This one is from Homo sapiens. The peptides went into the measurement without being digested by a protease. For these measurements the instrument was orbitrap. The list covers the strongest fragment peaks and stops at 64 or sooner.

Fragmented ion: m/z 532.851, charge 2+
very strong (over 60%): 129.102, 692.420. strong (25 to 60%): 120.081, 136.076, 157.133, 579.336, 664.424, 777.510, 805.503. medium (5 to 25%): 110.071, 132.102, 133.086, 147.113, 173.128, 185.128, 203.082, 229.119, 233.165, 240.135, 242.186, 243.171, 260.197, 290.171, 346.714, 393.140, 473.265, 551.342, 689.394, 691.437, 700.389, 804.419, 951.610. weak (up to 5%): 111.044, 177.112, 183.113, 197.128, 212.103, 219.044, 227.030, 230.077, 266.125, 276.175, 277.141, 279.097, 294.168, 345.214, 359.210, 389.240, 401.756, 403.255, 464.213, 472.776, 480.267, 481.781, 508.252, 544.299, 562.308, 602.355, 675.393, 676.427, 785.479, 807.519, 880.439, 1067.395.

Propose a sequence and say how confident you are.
{"HRVSVILKL": "almost certain, 99%"}

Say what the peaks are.
132.102 y_1, 260.197 y_2, 294.168 b_2, 480.267 b_4, 579.336 b_5, 290.171 b_5++, 692.420 b_6, 346.714 b_6++, 805.503 b_7, 403.255 b_7++, 242.186 y_2-H2O, 243.171 y_2-NH3, 277.141 b_2-NH3, 562.308 b_5-NH3, 675.393 b_6-NH3, 551.342 a_5, 664.424 a_6, 777.510 a_7, 110.071 immonium H

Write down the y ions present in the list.
y1 and y2.

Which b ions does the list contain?
b2, b4, b5, b6 and b7.

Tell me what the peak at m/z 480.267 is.
The ion observed at m/z 480.267 is b_4. It represents the first 4 residues (HRVS), charge 1+.